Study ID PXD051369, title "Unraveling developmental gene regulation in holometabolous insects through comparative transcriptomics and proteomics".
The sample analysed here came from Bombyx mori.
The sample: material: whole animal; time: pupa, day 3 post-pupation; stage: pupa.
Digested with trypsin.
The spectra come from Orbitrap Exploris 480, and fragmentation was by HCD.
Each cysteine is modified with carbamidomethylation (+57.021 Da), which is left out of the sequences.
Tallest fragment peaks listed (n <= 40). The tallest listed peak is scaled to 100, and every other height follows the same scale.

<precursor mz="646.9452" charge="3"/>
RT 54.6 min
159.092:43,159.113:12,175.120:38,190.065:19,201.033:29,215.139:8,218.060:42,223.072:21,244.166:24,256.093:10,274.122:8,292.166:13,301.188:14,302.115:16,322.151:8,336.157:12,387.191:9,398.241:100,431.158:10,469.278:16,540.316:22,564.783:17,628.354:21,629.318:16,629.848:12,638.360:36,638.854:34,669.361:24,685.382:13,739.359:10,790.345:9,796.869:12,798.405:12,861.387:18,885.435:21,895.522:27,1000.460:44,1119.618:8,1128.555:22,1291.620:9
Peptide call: GCEDWYKDSEEAAPGPK (prob. 0.99)
Theoretical neutral mass: 1937.8102 Da
Matched intensity: 60%
Protein: Chitin-binding type-2 domain-containing protein (101739926, A0A8R2AIH9)
Residues: 218-234
Organism: Bombyx mori
Precursor neutral mass: 1937.814 Da
Stretches of unproven order: G1-C2, P16-K17
Peaks accounted for:
ion	m/z
immonium W	159.092
a(2)	190.065
b(2)	218.060
y(2)	244.166
internal YK	292.166
y(3)	301.188
internal DW	302.115
y(4)	398.241
internal EDW	431.158
y(5)	469.278
y(6)	540.316
y(11)^2	564.783
y(7)	669.361
y(13)^2	739.359
y(14)^2	796.869
y(8)	798.405
y(15)^2	861.387
y(9)	885.435
y(10)	1000.460
y(11)	1128.555
y(12)	1291.620